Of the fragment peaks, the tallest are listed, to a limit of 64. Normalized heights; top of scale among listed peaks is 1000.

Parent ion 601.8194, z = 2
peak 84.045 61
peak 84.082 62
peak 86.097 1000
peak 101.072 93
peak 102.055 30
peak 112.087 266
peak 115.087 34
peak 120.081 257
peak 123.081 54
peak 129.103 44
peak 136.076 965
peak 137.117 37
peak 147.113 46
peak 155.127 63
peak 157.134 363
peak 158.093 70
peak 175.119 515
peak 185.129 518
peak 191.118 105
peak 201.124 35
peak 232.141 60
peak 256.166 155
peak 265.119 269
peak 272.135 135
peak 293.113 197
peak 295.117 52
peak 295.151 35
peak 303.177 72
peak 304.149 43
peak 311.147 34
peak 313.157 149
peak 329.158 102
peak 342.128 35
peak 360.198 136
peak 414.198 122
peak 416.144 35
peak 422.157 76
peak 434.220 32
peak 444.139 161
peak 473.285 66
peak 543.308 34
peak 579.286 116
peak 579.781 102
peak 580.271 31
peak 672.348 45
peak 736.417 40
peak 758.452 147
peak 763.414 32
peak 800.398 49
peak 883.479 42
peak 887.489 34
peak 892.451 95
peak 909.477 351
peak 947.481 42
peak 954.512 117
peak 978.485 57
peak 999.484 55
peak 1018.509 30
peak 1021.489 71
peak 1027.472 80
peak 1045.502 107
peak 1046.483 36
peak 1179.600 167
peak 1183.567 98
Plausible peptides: {"IAAFQEM(+15.99)LQK(+8.01)": "70%", "none of these": "30%"}
Observed mass: 1201.624 Da
Fragment annotation:
immonium L/I	86.097
b2+	185.129
a2+	157.134
immonium F	120.081
b3+	256.166
y8-CH4SO+	954.512
immonium Q	101.072
y1+	155.127
immonium E-H2O	84.045
y6+	800.398
y5+	672.348
y7+	947.481
y7-CH4SO+	883.479
y1-H2O+	137.117
y4+	543.308
y8+	1018.509
immonium E	102.055

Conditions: Proteolysis: trypsin. Mass spectrometer: Q Exactive Plus. Charge deconvolution was applied to those fragments whose charge was readable.